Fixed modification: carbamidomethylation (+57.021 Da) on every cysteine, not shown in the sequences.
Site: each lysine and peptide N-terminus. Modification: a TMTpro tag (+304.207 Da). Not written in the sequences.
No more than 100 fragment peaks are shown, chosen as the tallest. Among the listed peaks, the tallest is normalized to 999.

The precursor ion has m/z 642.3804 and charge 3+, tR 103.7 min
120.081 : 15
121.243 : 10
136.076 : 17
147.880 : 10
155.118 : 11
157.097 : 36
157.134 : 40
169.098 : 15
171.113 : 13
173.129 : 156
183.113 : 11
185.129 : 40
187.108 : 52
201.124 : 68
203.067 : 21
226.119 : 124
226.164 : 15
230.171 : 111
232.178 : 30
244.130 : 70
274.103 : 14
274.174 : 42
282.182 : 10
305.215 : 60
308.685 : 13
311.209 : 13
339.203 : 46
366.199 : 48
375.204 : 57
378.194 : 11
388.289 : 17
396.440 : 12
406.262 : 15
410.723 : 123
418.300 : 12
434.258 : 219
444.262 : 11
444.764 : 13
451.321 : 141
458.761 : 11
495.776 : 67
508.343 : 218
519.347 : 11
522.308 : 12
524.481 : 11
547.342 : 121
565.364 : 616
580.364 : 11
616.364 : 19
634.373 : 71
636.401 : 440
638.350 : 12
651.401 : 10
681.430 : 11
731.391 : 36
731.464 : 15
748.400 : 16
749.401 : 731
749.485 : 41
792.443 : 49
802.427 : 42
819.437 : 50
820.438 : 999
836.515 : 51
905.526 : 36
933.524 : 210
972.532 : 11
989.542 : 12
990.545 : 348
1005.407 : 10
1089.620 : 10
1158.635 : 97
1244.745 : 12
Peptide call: ELSDALGVSIAGGK
Confidence: very strong, 99%
Calculated mass: 1924.1126 Da; Precursor error: +3.5 ppm; Share of listed intensity explained: 85%; Backbone bonds with an ion: 13 of 13; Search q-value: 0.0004; Source protein: InaD-like protein (Patj, F1MAD2); Precursor neutral mass: 1924.119 Da; Order taken from the database: none
Fragment annotation: 820.438 = b5; 749.401 = b4; 565.364 = y3; 636.401 = y4; 990.545 = b7; 434.258 = b1; 508.343 = y2; 933.524 = b6; 173.129 = internal-LS-28; 451.321 = y1; 226.119 = internal-GVS-18; 547.342 = b2; 1158.635 = b9-18; 634.373 = b3; 244.130 = internal-GVS; 201.124 = internal-LS; 305.215 = tag ion; 187.108 = internal-VS; 836.515 = y6; 792.443 = a5; 802.427 = b5-18; 749.485 = y5; 157.134 = internal-AL-28; 185.129 = internal-AL; 157.097 = internal-GV; 905.526 = a6; 731.391 = b4-18; 203.067 = internal-SD; 616.364 = b3-18; 169.098 = internal-VS-18; 406.262 = a1; 226.164 = y1^2; 274.103 = internal-SDA; 171.113 = internal-LG; 972.532 = b7-18; 183.113 = internal-LS-18; 519.347 = a2; 1089.620 = b8

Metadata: The sample was obtained from Rattus norvegicus. Sample conditions: material: whole brain. Protease: trypsin. Precursors were fragmented using HCD; instrument: Orbitrap Fusion.